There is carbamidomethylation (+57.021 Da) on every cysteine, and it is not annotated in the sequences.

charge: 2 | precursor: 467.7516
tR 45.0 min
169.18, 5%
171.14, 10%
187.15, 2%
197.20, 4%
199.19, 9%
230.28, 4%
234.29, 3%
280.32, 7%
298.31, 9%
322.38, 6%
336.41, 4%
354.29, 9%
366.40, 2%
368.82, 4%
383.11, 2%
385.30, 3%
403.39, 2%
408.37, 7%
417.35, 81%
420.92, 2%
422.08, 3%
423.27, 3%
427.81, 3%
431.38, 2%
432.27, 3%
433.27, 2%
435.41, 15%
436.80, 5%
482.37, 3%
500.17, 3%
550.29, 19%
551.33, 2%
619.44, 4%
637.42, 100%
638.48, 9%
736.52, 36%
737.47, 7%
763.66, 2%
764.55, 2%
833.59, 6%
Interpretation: TPVSDIFR
Probability correct: 0.99
Alternatives: -
Precursor error: -3.6 ppm
Peak assignments: a2 at 171.14; b2 at 199.19; b3-H2O at 280.32; b3 at 298.31; y2 at 322.38; y6++ at 368.82; b4 at 385.30; y3-H2O or y7++ at 417.35; y3 at 435.41; b5-H2O at 482.37; y4 at 550.29; y4 isotope at 551.33; y5-H2O at 619.44; y5 at 637.42; y5 isotope at 638.48; y6 at 736.52; y6 isotope at 737.47; y7 at 833.59

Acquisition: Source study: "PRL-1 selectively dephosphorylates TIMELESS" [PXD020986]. This sample is of Drosophila melanogaster origin. Sample conditions: strain: S2; material: cells, immunoprecipitated gel band. Cleavage enzyme: trypsin. The fragmentation method was CID, and the measurements were made on LTQ Orbitrap Elite. Low-resolution MS/MS; allow 0.5 m/z on fragment masses.